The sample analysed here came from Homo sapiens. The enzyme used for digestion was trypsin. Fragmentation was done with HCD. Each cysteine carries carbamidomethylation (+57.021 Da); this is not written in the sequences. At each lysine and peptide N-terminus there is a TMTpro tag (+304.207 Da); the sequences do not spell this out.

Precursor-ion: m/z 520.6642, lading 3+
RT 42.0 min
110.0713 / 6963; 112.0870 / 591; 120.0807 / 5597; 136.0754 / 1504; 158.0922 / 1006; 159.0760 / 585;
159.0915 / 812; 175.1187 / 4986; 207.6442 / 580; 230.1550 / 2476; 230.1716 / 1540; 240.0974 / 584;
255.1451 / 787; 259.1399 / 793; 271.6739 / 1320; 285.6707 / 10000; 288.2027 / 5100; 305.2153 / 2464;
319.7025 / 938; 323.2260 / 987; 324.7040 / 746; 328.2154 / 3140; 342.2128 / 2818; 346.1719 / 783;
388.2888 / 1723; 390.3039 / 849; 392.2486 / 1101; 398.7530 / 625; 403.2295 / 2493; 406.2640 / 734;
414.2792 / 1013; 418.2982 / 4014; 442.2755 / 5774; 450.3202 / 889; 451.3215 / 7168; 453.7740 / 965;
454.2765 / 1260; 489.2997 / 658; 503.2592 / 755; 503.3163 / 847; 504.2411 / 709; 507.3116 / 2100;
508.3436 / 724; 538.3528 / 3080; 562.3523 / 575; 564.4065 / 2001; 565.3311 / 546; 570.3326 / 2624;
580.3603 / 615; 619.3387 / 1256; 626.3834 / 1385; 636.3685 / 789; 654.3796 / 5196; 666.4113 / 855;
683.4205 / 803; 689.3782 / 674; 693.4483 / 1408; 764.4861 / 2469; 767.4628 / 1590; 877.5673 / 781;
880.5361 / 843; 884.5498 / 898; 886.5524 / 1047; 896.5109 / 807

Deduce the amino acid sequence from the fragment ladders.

Neutral precursor mass: 1558.971 Da, from m/z 520.6642 at charge 3+.

The y series goes from the C-terminus, and its starting value is water plus a proton (19.018):
y1 451.3215: +432.3037 = K(+304.21)
y2 564.4065: +113.0850 = L/I
y3 693.4483: +129.0418 = E
y4 764.4861: +71.0378 = A
y5 877.5673: +113.0812 = L/I
Remaining mass between the last y ion and MH+: 682.41 = an unresolved gap

Reading the b ions from the N-terminus, with a proton (1.007) as the start:
b1 442.2755: +441.2682 = H with the terminal +304.21
b2 570.3326: +128.0571 = Q
b3 683.4205: +113.0879 = L/I

HQIIAELK is the matched peptide, and its calculated mass is 1558.969 Da. Caveat: nothing in these steps tells L from I.

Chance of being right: 99%
What each peak is:
451.3215 y1 +K
564.4065 y2 +L
693.4483 y3 +E
764.4861 y4 +A
877.5673 y5 +I
442.2755 b1 +H
570.3326 b2 +Q
285.6707 b2 2+
683.4205 b3 +I
342.2128 b3 2+
398.7530 b4 2+ +I
414.2792 a1
110.0713 immonium H
305.2153 tag ion